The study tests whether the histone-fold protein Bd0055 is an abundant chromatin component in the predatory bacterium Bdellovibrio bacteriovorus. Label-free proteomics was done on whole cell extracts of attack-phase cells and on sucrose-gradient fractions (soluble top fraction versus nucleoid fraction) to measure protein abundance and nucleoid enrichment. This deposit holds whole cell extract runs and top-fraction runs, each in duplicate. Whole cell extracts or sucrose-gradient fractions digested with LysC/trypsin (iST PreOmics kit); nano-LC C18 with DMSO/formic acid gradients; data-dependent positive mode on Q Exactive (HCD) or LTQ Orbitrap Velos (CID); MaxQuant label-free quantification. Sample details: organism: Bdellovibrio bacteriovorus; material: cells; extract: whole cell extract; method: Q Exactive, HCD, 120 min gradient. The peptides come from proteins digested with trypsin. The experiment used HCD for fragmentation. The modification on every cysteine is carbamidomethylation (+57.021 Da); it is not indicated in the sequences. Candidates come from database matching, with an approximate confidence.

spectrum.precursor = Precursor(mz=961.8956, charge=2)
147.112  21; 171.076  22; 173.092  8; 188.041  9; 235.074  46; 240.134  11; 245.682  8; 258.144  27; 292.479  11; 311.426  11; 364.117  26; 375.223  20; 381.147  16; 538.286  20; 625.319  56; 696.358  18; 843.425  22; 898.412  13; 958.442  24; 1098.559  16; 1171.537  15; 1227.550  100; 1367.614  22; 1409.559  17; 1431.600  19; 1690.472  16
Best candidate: M[Oxidation]SEQGM[Oxidation]GPDDFASYVEK
P(correct): 99%
Alternatives: -
Formula: C80H119N19O32S2 | Precursor error: +2.9 ppm | Bond coverage: 11 of 16 | Species: Bdellovibrio bacteriovorus | Observed mass: 1921.777 Da | Stretches of unproven order: M1-S2, G5-M6, G7-D9, V15-E16
Peak annotations: {"y1": 147.112, "b2-CH4SO": 171.076, "b2": 235.074, "y2-H2O": 258.144, "b3": 364.117, "y3": 375.223, "y4": 538.286, "y5": 625.319, "y6": 696.358, "y7": 843.425, "y8": 958.442, "y11": 1227.550, "y13-CH4SO": 1367.614, "y13": 1431.600}